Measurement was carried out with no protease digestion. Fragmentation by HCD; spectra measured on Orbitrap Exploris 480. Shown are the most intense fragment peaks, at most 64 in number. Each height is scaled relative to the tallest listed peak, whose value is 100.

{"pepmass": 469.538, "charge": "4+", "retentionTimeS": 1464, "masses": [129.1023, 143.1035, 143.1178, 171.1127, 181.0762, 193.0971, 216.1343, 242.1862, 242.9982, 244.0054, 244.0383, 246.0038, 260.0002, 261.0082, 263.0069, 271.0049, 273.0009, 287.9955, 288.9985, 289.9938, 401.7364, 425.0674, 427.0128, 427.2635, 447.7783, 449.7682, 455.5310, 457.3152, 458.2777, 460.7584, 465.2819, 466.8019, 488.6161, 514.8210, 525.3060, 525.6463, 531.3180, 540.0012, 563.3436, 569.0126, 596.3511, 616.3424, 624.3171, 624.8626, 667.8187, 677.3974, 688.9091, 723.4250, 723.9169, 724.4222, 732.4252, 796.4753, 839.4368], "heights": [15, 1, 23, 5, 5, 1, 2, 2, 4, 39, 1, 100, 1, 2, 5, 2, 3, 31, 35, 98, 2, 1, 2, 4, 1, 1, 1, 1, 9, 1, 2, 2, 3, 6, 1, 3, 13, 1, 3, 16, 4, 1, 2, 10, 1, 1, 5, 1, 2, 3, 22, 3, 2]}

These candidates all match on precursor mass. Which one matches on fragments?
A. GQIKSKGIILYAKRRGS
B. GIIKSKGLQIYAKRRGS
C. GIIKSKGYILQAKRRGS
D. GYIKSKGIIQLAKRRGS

Best fit: C

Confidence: 99%
Peak labels:
y7 2+: 401.7364
y8 2+: 458.2777
y9 2+: 514.8210
y10 2+: 596.3511
y11 2+: 624.8626
y12 2+: 688.9091
y13 2+: 732.4252
y13 3+: 488.6161
y14 2+: 796.4753
y14 3+: 531.3180
y15 3+: 569.0126
y15 4+: 427.0128
b2: 171.1127
y8-NH3 2+: 449.7682
y13-H2O 2+: 723.4250
y13-NH3 2+: 723.9169
a2: 143.1178
precursor-NH3 4+: 465.2819
int IKSK: 457.3152
y13-NH3 2+ isotope: 724.4222